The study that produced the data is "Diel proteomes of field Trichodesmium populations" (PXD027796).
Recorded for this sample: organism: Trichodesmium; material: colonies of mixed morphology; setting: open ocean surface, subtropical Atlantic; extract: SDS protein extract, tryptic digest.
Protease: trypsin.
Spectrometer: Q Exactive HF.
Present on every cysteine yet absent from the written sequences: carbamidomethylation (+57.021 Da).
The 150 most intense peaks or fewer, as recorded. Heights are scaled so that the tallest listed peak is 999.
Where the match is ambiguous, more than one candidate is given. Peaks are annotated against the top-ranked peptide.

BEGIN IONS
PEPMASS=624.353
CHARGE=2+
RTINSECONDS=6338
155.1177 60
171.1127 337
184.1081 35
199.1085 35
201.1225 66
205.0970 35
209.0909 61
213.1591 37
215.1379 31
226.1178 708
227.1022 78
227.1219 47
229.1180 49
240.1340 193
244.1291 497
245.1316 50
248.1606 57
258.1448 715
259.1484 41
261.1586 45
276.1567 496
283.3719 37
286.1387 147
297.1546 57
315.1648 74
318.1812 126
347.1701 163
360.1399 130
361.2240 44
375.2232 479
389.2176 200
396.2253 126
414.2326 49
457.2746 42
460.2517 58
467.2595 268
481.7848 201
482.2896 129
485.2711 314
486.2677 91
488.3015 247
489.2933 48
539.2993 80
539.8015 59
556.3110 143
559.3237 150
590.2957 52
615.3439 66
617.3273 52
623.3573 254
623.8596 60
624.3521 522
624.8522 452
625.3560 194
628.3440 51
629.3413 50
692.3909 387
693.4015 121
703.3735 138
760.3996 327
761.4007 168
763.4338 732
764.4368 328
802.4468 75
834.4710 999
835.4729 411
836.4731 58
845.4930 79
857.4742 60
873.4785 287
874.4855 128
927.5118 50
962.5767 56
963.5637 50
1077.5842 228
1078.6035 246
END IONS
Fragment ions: [(276.1567, "y2"), (375.2232, "y3"), (488.3015, "y4"), (692.3909, "y6"), (763.4338, "y7"), (834.4710, "y8"), (962.5767, "y9"), (481.7848, "y9++"), (1077.5842, "y10"), (539.2993, "y10++"), (171.1127, "b2"), (286.1387, "b3"), (414.2326, "b4"), (485.2711, "b5"), (556.3110, "b6"), (760.3996, "b8"), (873.4785, "b9"), (396.2253, "b4-H2O"), (467.2595, "b5-H2O"), (258.1448, "a3"), (457.2746, "a5"), (615.3439, "parent-H2O++"), (624.3521, "parent++"), (201.1225, "internal-ID-CO"), (205.0970, "internal-GF"), (213.1591, "internal-LV"), (229.1180, "internal-ID"), (244.1291, "internal-DK"), (261.1586, "internal-FL"), (315.1648, "internal-DKA"), (318.1812, "internal-GFL"), (347.1701, "internal-AAGF"), (389.2176, "internal-AGFL"), (245.1316, "internal-DK 13C"), (259.1484, "a3 13C"), (482.2896, "y9++ 13C"), (539.8015, "y10++ 13C"), (624.8522, "parent++ 13C"), (625.3560, "parent++ 13C2"), (761.4007, "b8 13C"), (764.4368, "y7 13C"), (835.4729, "y8 13C"), (836.4731, "y8 13C2"), (874.4855, "b9 13C")]
Ranked matches:
  GIDKAAGFLVEK (near certain, 99%)
PTMs: none
Elemental formula: C57H94N14O17
Monoisotopic mass: 1246.6921 Da
Share of listed intensity explained: 76%
Backbone bonds with an ion: 8 of 11
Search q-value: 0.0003
Residues the ladder does not order: G1-I2, G7-F8, E11-K12